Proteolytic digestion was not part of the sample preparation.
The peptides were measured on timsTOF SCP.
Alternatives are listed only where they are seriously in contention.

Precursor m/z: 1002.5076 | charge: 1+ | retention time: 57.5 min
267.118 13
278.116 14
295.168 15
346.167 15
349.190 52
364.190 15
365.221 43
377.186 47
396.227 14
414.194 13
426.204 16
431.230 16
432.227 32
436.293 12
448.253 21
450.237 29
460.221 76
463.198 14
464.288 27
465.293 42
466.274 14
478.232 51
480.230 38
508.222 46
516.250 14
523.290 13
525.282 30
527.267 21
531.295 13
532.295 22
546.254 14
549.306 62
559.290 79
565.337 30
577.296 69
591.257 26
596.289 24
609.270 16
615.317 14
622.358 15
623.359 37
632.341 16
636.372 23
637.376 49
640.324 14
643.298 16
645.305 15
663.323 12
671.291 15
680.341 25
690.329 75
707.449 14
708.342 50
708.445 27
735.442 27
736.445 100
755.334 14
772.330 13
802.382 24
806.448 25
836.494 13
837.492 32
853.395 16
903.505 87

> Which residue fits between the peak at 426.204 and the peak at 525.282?
The spacing of 99.078 matches valine (V), whose residue mass is 99.068.

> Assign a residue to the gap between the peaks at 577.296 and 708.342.
The gap comes to 131.046. The residue that fits is methionine (M), residue mass 131.040.

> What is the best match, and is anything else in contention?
{"TVYGGVMYI": 0.99}

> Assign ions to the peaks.
559.290 (b6-H2O); 460.221 (b5-H2O); 690.329 (b7-H2O); 577.296 (b6); 549.306 (a6); 478.232 (b5); 708.342 (b7); 377.186 (int. VYGG); 525.282 (y4); 450.237 (a5); 680.341 (a7); 802.382 (y7); 853.395 (b8-H2O); 426.204 (y3); 295.168 (y2); 364.190 (b3); 278.116 (int. YGG)
Likely also present: VPPAVTGITF [z=1] - 365.221 (b4); 464.288 (b5); 565.337 (b6); 622.358 (b7); 735.442 (b8); 836.494 (b9)